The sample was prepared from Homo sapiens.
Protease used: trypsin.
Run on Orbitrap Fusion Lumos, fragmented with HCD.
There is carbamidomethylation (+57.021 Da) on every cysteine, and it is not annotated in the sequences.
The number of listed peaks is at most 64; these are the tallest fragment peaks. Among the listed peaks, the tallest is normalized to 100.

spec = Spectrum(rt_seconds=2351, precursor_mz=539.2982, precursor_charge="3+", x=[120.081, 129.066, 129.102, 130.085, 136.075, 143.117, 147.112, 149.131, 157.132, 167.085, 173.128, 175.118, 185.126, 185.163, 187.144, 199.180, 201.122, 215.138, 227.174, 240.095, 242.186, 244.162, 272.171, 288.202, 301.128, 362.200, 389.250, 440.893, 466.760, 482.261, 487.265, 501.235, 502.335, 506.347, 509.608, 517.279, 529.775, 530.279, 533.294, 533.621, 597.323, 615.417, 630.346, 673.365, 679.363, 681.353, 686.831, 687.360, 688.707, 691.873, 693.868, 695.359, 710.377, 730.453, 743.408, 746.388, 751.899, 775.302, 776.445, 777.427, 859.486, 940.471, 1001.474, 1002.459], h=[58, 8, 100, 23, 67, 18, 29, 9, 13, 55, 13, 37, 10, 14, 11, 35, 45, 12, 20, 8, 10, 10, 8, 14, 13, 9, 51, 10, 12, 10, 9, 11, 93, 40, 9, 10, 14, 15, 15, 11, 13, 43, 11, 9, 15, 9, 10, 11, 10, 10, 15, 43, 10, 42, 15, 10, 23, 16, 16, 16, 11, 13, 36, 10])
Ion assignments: y4 (502.34); y3 (389.25); y5 (615.42); y12(2+) (695.36); y6 (730.45); y1 (175.12); b9 (1001.47); a2 (199.18); y13(2+) (751.90); b2 (227.17); parent-H2O(3+) (533.29); y2 (288.20); y7 (859.49); parent-NH3(3+) (533.62); b9(2+) (501.24); y8(2+) (487.27)
Top hit: ILKCAGNEDIITLR (0.99)
Error: -2.2 ppm; Cleavages seen: 10 of 13; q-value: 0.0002; Taxon: Homo sapiens; Residues the ladder does not order: K3-G6